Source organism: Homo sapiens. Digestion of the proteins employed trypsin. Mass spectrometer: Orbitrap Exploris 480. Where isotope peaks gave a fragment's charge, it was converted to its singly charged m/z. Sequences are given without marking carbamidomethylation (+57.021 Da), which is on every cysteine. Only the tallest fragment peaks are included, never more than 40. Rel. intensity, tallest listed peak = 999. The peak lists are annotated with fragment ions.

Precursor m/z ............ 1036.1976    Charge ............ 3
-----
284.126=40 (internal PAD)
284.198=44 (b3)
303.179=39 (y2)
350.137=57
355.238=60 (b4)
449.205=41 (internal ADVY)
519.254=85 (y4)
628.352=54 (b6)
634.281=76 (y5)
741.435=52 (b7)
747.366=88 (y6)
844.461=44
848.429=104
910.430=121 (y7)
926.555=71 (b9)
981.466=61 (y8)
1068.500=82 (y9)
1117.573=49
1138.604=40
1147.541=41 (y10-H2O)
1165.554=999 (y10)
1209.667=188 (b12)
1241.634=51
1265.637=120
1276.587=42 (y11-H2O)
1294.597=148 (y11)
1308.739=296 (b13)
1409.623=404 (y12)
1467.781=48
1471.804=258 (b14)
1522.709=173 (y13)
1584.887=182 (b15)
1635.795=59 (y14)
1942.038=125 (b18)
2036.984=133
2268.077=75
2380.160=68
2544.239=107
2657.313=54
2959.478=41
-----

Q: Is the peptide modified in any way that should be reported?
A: Modifications to report: none.

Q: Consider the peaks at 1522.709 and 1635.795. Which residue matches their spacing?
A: That is a gap of 113.086, so it matches leucine or isoleucine (L/I) (residue mass 113.084).

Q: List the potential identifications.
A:
- VALALCLGKPADVYLIDEPSAYLDSEQR 99%

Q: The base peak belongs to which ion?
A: Ion: y10. m/z: 1165.554. Corresponds to the last 10 residues (PSAYLDSEQR), charge 1+.

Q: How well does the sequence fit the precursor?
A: The m/z calculates to 1036.1970, so the error is +0.6 ppm.

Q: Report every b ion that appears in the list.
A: b3, b4, b6, b7, b9, b12, b13, b14, b15 and b18.